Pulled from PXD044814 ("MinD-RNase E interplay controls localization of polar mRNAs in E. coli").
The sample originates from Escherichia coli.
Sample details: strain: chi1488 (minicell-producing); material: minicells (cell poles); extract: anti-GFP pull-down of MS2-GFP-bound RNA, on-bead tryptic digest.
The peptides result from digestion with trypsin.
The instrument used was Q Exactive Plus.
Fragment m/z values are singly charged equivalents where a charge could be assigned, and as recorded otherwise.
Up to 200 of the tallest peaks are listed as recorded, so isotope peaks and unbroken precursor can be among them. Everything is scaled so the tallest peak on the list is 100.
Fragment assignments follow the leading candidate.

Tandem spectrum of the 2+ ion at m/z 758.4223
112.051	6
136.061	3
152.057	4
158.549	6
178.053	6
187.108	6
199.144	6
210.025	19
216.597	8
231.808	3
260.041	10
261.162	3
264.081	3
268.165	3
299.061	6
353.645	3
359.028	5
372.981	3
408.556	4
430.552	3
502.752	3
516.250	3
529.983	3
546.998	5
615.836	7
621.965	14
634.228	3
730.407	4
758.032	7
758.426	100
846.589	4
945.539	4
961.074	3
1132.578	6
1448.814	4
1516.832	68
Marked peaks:
y7 730.407
y9 +SK 945.539
y12^2+ +ADV 615.836
b2 +VS 187.108
b3-H2O 268.165
parent^2+ 758.426
Suggested sequence: VSVADVSKVDQAGLK (confidence 90%)
Theoretical neutral mass: 1514.8304 Da | Precursor error: -0.2 ppm | Cleavages seen: 4 of 14 | Species: Escherichia coli | Neutral mass: 1514.830 Da | Residues the ladder does not order: V1-S2, A4-V6, S7-K8, V9-K15